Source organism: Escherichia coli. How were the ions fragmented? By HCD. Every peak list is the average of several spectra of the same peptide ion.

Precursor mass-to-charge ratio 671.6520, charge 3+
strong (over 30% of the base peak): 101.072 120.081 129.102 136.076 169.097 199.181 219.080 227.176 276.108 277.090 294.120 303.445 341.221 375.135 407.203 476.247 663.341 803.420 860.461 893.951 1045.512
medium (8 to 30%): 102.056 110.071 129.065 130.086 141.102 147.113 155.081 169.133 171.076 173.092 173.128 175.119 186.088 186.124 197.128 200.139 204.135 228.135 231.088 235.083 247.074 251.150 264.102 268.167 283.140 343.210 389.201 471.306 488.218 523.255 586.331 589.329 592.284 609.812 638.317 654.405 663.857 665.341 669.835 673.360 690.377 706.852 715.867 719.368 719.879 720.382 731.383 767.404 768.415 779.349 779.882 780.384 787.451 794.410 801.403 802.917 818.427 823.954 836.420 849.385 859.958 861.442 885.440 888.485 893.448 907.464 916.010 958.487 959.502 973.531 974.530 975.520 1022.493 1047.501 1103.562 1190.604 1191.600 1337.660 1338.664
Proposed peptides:
1) DMQLYSGPVGM[+15.9949]QTLSNAGK	very strong
Share of listed intensity explained: 27%; Bonds covered: 12 of 18; Order not fixed by the main ion series: D1-M2, Y5-S6, P8-V9, G10-M11, S15-A17
Explained peaks: Q immonium (101.072); y(1)-H2O+ (129.102); y(1)-NH3+ (130.086); Y immonium (136.076); y(1)+ (147.113); y(2)-H2O+ (186.124); y(2)+ (204.135); a(2)+ (219.080); b(2)+ (247.074); b(3)+ (375.135); y(5)+ (476.247); b(4)+ (488.218); y(6)+ (589.329); y(12)++ (609.812); y(13)++ (638.317); y(7)-NH3+ (673.360); y(7)+ (690.377); y(8)-NH3+ (801.403); y(8)+ (818.427); y(10)-CH4SO+ (958.487); y(10)-CH4SO+ 13C (959.502); y(10)+ (1022.493); y(11)-H2O+ (1103.562)